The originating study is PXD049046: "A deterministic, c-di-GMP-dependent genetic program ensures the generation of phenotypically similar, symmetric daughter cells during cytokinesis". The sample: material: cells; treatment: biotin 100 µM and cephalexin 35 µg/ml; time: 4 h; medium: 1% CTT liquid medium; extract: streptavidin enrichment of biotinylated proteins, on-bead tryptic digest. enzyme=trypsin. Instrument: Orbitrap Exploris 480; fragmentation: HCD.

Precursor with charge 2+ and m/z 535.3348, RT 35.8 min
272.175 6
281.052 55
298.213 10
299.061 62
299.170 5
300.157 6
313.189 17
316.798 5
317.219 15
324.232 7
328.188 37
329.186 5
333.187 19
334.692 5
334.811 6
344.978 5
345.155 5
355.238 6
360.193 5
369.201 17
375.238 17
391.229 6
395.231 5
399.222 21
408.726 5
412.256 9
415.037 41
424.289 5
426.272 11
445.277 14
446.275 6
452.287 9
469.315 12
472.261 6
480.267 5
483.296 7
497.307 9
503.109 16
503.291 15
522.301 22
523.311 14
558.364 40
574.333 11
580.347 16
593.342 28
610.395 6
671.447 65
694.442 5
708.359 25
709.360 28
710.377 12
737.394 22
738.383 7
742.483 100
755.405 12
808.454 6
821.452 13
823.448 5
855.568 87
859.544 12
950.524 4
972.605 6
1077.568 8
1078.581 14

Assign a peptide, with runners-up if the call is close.
1. DVLALLQAVK (confidence 0.99)

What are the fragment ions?
298.21	LAL internal
299.17	QAV internal
313.19	LQA internal
317.22	y3
328.19	b3
399.22	b4
412.26	LQAV internal
426.27	ALLQ internal
445.28	y4
558.36	y5
671.45	y6
742.48	y7
855.57	y8
Probably co-isolated: TVPLLGAQLDAFSLR (3+, m/z 534.31): y3 375.24, y4 522.30, y5 593.34, y7 821.45, y10 1077.57